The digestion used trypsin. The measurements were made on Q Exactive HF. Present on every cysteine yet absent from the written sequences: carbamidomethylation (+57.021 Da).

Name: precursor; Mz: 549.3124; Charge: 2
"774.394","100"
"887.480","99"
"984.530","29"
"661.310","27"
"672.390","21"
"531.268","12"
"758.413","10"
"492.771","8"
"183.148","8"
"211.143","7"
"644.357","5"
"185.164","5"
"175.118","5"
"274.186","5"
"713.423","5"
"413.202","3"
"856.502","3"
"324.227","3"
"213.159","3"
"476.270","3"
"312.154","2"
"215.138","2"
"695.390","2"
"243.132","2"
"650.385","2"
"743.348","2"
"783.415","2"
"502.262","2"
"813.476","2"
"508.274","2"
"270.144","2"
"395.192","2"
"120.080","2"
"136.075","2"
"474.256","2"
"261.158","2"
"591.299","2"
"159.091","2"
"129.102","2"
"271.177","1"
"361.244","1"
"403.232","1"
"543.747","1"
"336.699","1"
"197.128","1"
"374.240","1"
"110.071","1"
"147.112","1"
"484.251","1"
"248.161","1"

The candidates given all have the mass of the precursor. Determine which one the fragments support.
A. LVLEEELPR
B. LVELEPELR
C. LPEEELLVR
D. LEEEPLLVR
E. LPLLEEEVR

Choice E, LPLLEEEVR. Matched b and y ions stand at 4 for A, 4 for B, 6 for C, 5 for D and 11 for E.

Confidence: secure, 99%
Peak labels: 175.118 is y1, 183.148 is a2, 211.143 is b2, 215.138 is internal LE-CO, 243.132 is internal LE, 274.186 is y2, 324.227 is b3, 403.232 is y3, 484.251 is y8-NH3(2+), 492.771 is y8(2+), 661.310 is y5, 695.390 is b6, 774.394 is y6, 887.480 is y7, 984.530 is y8